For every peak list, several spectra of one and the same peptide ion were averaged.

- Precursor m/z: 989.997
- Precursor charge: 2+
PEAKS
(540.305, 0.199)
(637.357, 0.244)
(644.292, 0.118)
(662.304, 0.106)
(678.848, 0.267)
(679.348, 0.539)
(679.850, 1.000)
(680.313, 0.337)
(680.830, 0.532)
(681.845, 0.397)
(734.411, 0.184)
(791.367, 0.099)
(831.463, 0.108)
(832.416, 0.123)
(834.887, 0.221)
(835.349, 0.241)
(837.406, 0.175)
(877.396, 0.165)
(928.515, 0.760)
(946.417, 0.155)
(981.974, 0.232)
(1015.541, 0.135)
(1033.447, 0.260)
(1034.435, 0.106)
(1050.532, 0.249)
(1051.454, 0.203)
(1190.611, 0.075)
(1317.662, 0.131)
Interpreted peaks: y5 (540.305) | y6 +P (637.357) | y7 +P (734.411) | y8 +P (831.463) | y9 +P (928.515) | y10 +S (1015.541) | y13 +QSS (1317.662) | y16++ +FAQ (832.416) | b6 (662.304) | b8 +QS (877.396) | b10 +SS (1051.454) | b6-H2O (644.292) | b9-H2O (946.417) | b10-H2O (1033.447) | b10-NH3 (1034.435)
Sequence: ESVFAQQSSSPPPPPPQAK
How sure: near certain, 99%
PTMs: none | Chemical formula: C88H135N23O29 | Calculated mass: 1977.9796 Da | Intensity explained: 41% | Order not fixed by the main ion series: E1-V3, F4-Q6, Q7-S8, P15-K19

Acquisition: The material is from Zea mays. Fragmentation was carried out by CID.